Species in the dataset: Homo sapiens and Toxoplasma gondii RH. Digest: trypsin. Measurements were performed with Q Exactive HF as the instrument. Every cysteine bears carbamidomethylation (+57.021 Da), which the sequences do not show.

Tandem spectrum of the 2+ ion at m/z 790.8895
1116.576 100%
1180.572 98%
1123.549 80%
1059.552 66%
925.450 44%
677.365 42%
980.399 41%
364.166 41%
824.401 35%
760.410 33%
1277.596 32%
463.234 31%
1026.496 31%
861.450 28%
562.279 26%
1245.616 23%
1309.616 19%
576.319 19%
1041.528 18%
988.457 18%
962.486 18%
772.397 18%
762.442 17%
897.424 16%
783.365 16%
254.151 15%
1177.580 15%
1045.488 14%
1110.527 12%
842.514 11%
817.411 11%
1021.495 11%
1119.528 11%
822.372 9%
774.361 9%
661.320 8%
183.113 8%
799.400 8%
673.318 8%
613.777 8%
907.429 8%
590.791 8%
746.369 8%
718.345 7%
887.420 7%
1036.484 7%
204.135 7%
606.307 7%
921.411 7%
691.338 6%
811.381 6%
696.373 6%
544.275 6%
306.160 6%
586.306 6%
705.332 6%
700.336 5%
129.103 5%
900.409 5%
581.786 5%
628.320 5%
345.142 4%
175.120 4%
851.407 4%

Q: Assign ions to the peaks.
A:
  204.14 y(2) +GK
  364.17 y(3) +C
  463.23 y(4) +V
  576.32 y(5) +L
  677.37 y(6) +T
  824.40 y(7) +M[+15.9949]
  925.45 y(8) +T
  1026.50 y(9) +T
  1123.55 y(10) +P
  562.28 y(10)^2
  1180.57 y(11) +G
  590.79 y(11)^2
  1309.62 y(12) +E
  129.10 y(1)-H2O
  861.45 y(8)-CH4SO
  1059.55 y(10)-CH4SO
  1116.58 y(11)-CH4SO
  581.79 y(11)-H2O^2
  1245.62 y(12)-CH4SO
  183.11 b(2)-H2O
  254.15 b(3)-H2O
  345.14 int SAEG
  661.32 int PTTM[+15.9949]TL

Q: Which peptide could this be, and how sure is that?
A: {"LSAEGPTTM[+15.9949]TLVCGK": "99%"}

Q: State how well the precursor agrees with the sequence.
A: Against the calculated m/z of 790.8866, the error is +3.7 ppm.